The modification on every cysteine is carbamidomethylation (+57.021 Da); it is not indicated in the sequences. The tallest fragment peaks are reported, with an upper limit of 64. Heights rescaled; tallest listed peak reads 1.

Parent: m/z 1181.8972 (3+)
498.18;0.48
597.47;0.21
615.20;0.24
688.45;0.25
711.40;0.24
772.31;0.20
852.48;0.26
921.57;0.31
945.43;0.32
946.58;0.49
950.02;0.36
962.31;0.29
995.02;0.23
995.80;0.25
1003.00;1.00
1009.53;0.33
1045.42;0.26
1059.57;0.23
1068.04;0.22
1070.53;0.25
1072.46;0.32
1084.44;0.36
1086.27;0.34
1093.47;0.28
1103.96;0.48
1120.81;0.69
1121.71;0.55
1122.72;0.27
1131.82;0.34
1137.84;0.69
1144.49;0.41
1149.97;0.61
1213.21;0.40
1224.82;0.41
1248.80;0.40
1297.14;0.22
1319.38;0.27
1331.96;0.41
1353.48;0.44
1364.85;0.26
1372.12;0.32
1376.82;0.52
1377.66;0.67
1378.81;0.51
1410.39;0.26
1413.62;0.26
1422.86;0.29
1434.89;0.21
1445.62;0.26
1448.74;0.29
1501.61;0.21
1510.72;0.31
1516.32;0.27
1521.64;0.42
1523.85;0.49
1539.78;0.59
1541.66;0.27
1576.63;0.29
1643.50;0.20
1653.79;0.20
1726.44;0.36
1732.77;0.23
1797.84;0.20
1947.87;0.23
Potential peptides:
1. DPKEYANQFMWEYSTNYGQAPLSLLVSYTK [strong]
Mods: none | Formula: C163H235N37O50S | Calculated mass: 3542.6704 Da | Error: -0.2 ppm | Intensity explained: 30% | Bond coverage: 10 of 29 | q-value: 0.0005 | Protein match: Vitamin D-binding protein (GC, P02774) | Residues: 151-180 | Taxon: Homo sapiens | Measured neutral mass: 3542.670 Da | Stretches of unproven order: D1-Q8, E12-Y13, S14-T15, N16-Y17, G18-A20, P21-L25, S27-K30
Matched peaks: y4 498.18, y5 597.47, y10 1120.81, y13 1376.82, y15 1653.79, y17^2 921.57, y19^2 1068.04, b8 946.58, b9 1093.47, b10 1224.82, b17^2 1084.44, b26^2 1523.85, b16^2 or y18^2 1003.00, b12 or y14 1539.78, y10 iso1 1121.71

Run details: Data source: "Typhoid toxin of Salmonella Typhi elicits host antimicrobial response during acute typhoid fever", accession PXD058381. Species: Homo sapiens. The sample: material: blood plasma, immunodepleted of 14 abundant proteins. Protein cleavage by trypsin. Acquisition details: instrument LTQ Orbitrap Elite, fragmentation CID. Fragment masses are of low resolution, good to about 0.5 m/z.